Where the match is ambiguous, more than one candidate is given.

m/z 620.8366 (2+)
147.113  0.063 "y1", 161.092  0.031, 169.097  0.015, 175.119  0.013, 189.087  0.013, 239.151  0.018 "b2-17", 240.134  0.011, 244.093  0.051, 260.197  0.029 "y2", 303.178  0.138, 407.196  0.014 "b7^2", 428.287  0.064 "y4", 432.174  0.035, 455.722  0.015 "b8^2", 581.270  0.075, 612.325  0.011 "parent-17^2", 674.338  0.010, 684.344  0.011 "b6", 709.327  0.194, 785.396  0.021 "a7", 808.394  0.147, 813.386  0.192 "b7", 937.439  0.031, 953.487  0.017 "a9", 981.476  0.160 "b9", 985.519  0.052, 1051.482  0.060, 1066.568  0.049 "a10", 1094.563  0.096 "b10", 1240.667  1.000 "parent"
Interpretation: RVENGQEPAIK
Chance of being right: 0.99
PTMs: none | Error: +1.2 ppm | Share of listed intensity explained: 67% | Bond coverage: 5 of 10 | Protein: Double-stranded RNA-specific adenosine deaminase (Adar, Q99MU3) | Protein positions: 361-371 | Taxon: Mus musculus

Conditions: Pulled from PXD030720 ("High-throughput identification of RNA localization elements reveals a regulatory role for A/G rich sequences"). Sampled organism(s): Mus musculus. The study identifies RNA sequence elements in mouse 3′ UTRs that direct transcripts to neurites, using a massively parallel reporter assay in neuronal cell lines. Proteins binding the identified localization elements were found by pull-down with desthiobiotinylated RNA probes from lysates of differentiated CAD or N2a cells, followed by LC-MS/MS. The enzyme used for digestion was trypsin. MS/MS acquired on Q Exactive HF. The peak lists were processed by MaxQuant, which moves fragments of known charge to their 1+ m/z.